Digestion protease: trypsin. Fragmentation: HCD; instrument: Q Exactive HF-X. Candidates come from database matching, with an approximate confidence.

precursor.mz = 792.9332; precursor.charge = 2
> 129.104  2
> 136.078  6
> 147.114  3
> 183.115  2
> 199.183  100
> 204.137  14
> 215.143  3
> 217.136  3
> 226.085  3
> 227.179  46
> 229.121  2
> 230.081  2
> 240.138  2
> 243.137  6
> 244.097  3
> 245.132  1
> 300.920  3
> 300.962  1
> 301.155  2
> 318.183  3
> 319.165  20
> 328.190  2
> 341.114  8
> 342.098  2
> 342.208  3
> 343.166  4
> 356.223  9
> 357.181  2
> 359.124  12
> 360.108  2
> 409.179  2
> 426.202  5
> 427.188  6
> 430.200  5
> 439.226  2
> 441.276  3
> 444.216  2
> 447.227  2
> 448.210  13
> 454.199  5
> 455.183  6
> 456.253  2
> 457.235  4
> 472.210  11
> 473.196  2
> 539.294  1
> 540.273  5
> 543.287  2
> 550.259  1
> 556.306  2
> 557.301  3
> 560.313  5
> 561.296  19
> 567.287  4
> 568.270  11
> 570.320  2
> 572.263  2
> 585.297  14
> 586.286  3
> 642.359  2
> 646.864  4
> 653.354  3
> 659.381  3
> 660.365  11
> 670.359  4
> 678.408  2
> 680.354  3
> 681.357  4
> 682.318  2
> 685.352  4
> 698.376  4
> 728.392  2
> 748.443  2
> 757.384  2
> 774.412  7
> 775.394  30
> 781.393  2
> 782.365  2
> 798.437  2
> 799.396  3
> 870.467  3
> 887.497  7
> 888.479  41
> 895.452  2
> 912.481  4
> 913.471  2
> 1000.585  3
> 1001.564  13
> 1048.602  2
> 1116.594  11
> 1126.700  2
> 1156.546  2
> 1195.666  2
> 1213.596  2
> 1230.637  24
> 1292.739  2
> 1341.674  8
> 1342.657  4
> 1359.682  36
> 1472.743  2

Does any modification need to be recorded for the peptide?
The answer is no.

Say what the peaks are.
199.183 [a2], 227.179 [b2], 204.137 [y2], 585.297 [b5], 359.124 [int(END)], 472.210 [int(IEND)], 568.270 [b5-17], 356.223 [b3], 1341.674 [y12-17], 341.114 [int(END-18)], 774.412 [y7], 887.497 [y8], 430.200 [y4-17], 560.313 [y5], 567.287 [b5-18], 698.376 [b6], 343.166 [int(NDI)], 457.235 [int(DIID)], 681.357 [b6-17], 659.381 [y6], 1000.585 [y9], 147.114 [y1], 870.467 [y8-17], 342.208 [int(DII)], 441.276 [int(IIDV)], 318.183 [y3], 557.301 [a5], 543.287 [y5-17], 328.190 [int(IDV)], 447.227 [y4], 129.104 [y1-18], 757.384 [y7-17], 357.181 [int(IEN)], 456.253 [int(NDII)], 301.155 [y3-17], 642.359 [y6-17]

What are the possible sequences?
LIENDIIDVLENGK
Reliability: 90%

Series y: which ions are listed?
y1, y2, y3, y4, y5, y6, y7, y8 and y9.

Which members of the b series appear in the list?
b2, b3, b5 and b6.

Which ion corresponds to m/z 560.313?
m/z: 560.313 | Ion: y5 | Description: the last 5 residues (LENGK), charge 1+

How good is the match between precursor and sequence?
The m/z calculates to 792.9276, so the error is +7.1 ppm.